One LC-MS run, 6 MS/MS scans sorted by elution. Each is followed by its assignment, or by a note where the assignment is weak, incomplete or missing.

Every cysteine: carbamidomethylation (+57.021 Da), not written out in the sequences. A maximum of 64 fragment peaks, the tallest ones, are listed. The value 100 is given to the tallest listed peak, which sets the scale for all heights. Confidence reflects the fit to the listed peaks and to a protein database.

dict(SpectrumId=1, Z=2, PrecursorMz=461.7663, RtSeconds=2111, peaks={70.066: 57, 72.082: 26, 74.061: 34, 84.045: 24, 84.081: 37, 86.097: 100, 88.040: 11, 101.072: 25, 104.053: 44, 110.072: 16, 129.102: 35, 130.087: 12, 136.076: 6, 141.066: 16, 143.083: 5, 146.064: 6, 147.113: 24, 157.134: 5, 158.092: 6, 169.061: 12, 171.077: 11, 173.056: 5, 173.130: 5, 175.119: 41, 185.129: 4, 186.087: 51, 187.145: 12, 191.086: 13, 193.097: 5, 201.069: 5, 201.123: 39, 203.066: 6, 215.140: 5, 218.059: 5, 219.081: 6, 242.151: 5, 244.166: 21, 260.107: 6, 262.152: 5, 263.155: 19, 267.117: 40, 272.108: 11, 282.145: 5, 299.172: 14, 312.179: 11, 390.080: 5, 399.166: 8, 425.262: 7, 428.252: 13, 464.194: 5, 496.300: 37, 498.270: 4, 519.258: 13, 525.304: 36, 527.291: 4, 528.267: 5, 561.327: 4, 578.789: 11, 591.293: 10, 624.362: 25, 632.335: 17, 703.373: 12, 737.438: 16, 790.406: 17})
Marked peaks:
- 84.045: Q-NH3 immonium
- 86.097: L/I immonium
- 101.072: Q immonium
- 110.072: H immonium
- 158.092: a2
- 169.061: b2-NH3
- 175.119: y1
- 186.087: b2
- 282.145: b3-NH3
- 299.172: b3
- 312.179: y2
- 425.262: y3
- 496.300: y4
- 498.270: b5
- 624.362: y5
- 737.438: y6
Candidate: ANLQALHR (99%)

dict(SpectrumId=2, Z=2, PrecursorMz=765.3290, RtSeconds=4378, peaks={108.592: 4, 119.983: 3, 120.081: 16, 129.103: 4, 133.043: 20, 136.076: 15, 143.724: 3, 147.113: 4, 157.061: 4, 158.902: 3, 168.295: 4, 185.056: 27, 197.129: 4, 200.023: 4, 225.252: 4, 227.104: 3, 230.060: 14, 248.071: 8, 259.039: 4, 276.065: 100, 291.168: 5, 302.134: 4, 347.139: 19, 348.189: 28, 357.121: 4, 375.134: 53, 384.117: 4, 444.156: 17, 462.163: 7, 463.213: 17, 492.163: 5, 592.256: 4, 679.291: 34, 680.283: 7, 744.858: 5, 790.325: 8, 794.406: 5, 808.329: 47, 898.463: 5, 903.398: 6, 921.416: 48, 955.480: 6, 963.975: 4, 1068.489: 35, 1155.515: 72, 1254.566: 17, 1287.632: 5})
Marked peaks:
- 120.081: F immonium
- 129.103: y1-H2O
- 133.043: a1
- 147.113: y1
- 248.071: a2
- 276.065: b2
- 291.168: y3
- 302.134: internal DVS
- 347.139: a3
- 348.189: y4
- 357.121: b3-H2O
- 375.134: b3
- 444.156: b4-H2O
- 462.163: b4
- 463.213: y5
- 592.256: y6
- 679.291: y7
- 790.325: y8-H2O
- 808.329: y8
- 903.398: y9-H2O
- 921.416: y9
- 1068.489: y10
- 1155.515: y11
- 1254.566: y12
Candidate: CDVSFLESEDGSGK (99%)

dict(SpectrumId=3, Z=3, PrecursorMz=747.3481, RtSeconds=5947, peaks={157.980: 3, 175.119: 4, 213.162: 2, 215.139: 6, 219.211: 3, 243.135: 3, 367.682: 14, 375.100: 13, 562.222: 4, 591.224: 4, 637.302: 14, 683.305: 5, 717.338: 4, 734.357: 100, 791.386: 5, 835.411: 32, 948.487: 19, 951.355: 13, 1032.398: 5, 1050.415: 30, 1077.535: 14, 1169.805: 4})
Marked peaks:
- 175.119: y1
- 367.682: b6^2
- 717.338: b6-NH3
- 734.357: b6
- 791.386: b7
Candidate: QQHRSPGAFGMSDMYLVCR (60%)

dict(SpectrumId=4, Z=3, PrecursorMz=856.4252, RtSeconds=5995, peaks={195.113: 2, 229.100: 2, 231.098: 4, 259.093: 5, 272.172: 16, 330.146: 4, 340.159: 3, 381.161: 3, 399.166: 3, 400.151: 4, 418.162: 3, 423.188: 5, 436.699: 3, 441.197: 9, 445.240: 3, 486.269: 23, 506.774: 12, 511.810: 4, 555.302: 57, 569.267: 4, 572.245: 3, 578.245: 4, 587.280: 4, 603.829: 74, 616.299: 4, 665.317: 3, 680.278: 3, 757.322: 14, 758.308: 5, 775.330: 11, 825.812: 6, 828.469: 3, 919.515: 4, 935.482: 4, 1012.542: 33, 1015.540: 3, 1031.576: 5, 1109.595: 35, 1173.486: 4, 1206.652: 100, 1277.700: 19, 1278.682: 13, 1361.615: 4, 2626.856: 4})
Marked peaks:
- 195.113: internal PP
- 229.100: internal PM
- 231.098: a2
- 259.093: b2
- 272.172: y2
- 330.146: internal PMT
- 441.197: b4-H2O
- 506.774: y9^2
- 555.302: y10^2
- 572.245: b5-H2O
- 603.829: y11^2
- 616.299: y5
- 757.322: b7-H2O
- 758.308: b7-NH3
- 775.330: b7
- 828.469: y7
- 1012.542: y9
- 1109.595: y10
- 1173.486: b11-H2O
- 1206.652: y11
- 1277.700: y12
- 1361.615: b13
Candidate: EEVTMNAPMTSVAPPPSVLSQEPR (90%)

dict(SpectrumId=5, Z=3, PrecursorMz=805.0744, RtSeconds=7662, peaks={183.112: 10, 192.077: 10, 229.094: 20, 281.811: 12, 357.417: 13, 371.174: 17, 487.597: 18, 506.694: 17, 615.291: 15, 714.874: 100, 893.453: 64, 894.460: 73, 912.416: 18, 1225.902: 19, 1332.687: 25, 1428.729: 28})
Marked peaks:
- 229.094: b2
- 371.174: internal CLP
- 615.291: b5
- 714.874: y13^2
- 1428.729: y13
Candidate: NNLCLPICPPNIESMEILGTK (60%)

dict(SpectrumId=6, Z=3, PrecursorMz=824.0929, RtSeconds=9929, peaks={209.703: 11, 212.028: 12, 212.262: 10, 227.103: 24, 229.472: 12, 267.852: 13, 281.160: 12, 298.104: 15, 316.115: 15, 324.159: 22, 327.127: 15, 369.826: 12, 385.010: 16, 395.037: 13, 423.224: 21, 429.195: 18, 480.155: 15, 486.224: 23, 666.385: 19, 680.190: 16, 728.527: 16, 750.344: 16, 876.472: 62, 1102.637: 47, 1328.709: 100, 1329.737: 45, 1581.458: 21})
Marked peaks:
- 298.104: b3-H2O
- 316.115: b3
- 324.159: internal PPE
- 423.224: internal PPEV
- 429.195: b4
- 486.224: b5
- 1102.637: y9
- 1328.709: y11
Candidate: [Acetyl]-ASDLGFSPPEVPEPTFLENLLR (60%)

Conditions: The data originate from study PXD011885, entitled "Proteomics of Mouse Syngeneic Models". The sample comes from Mus musculus. Conditions of this sample: strain: RENCA; tumor type: renal cancer; extract: membrane-enriched fraction. Proteins were digested with trypsin. Data were collected with HCD fragmentation on Q Exactive.